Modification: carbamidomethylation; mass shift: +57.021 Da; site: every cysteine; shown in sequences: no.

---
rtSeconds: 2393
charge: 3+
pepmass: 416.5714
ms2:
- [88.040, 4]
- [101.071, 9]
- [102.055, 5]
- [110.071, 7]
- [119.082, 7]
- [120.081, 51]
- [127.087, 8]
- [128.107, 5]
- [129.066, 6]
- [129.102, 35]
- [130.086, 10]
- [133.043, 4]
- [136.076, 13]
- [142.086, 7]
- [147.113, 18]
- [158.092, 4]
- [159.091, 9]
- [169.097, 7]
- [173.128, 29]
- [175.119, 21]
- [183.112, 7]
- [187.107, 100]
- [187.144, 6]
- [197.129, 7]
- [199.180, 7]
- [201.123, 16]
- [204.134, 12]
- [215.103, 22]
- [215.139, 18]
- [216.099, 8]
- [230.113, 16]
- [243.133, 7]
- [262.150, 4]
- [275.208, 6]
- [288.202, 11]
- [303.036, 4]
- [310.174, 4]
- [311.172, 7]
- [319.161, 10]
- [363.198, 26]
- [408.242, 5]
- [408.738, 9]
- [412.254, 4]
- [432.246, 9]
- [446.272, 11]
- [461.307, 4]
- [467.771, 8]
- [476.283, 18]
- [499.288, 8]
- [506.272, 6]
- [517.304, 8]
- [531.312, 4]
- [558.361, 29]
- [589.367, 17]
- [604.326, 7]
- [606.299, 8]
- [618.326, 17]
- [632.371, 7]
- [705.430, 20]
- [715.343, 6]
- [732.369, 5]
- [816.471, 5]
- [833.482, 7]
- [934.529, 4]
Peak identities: 147.113 is y1 +K; 275.208 is y2 +K; 461.307 is y4 +SV; 558.361 is y5 +P; 705.430 is y6 +F; 833.482 is y7 +Q; 934.529 is y8 +T; 467.771 is y8++; 517.304 is y9++ +V; 215.103 is b2 +DV; 129.102 is y1-H2O; 130.086 is y1-NH3; 408.242 is y7-H2O++; 408.738 is y7-NH3++; 88.040 is a1; 187.107 is a2; 412.254 is PSVK internal; 101.071 is Imm-Q; 120.081 is Imm-F
Peptide: DVVTQFPSVKK
Match confidence: 99%
Modifications: none
Monoisotopic mass: 1246.6921 Da
Share of listed intensity explained: 45%
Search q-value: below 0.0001
Precursor neutral mass: 1246.692 Da
Order taken from the database: D1-V2, S8-V9

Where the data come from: This one is from Nasonia vitripennis. Digestion protease: trypsin. The data come from Q Exactive HF.